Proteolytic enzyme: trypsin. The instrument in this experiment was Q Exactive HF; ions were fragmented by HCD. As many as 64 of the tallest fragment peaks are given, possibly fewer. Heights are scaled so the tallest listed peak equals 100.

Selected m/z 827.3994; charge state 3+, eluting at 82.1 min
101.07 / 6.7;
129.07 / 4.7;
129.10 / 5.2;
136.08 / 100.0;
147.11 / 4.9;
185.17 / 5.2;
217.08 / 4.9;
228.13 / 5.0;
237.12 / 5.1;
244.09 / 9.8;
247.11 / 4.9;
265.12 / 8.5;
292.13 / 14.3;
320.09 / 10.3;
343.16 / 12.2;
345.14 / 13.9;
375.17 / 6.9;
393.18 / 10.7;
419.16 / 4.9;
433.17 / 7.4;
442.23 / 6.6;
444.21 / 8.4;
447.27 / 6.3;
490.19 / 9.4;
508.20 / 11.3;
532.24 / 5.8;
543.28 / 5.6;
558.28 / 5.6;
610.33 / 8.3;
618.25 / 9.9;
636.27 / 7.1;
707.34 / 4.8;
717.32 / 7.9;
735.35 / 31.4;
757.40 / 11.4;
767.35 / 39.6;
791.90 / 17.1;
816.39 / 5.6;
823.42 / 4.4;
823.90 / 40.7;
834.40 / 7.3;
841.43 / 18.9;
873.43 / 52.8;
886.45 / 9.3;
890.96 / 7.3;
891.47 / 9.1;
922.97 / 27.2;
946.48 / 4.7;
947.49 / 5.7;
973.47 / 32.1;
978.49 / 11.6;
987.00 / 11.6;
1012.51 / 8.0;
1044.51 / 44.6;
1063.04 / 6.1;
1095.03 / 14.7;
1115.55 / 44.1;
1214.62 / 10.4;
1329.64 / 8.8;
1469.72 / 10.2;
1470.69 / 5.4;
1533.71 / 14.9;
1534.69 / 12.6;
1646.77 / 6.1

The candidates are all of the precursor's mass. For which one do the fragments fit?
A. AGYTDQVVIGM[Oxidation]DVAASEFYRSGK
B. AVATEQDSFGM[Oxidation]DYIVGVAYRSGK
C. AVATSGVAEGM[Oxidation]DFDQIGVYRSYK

A: AGYTDQVVIGM[Oxidation]DVAASEFYRSGK.

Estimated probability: 99%
Peak annotations: 147.11 -> y1+ | 447.27 -> y4+ | 610.33 -> y5+ | 757.40 -> y6+ | 886.45 -> y7+ | 973.47 -> y8+ | 1044.51 -> y9+ | 1115.55 -> y10+ | 558.28 -> y10++ | 1214.62 -> y11+ | 1329.64 -> y12+ | 1533.71 -> y14+ | 767.35 -> y14++ | 1646.77 -> y15+ | 823.90 -> y15++ | 873.43 -> y16++ | 922.97 -> y17++ | 987.00 -> y18++ | 1095.03 -> y20++ | 129.07 -> b2+ | 292.13 -> b3+ | 393.18 -> b4+ | 508.20 -> b5+ | 636.27 -> b6+ | 834.40 -> b8+ | 947.49 -> b9+ | 129.10 -> y1-H2O+ | 791.90 -> y15-CH4SO++ | 841.43 -> y16-CH4SO++ | 978.49 -> y18-NH3++ | 1063.04 -> y20-CH4SO++ | 375.17 -> b4-H2O+ | 490.19 -> b5-H2O+ | 618.25 -> b6-H2O+ | 717.32 -> b7-H2O+ | 816.39 -> b8-H2O+ | 101.07 -> a2+ | 217.08 -> TD internal | 228.13 -> QV internal | 237.12 -> YT-CO internal | 244.09 -> DQ internal | 247.11 -> YT-H2O internal | 265.12 -> YT internal | 320.09 -> GM[Oxidation]D internal | 343.16 -> DQV internal | 345.14 -> TDQ internal | 419.16 -> GM[Oxidation]DV internal | 433.17 -> IGM[Oxidation]D internal | 442.23 -> DQVV internal | 444.21 -> TDQV internal | 136.08 -> imm(Y)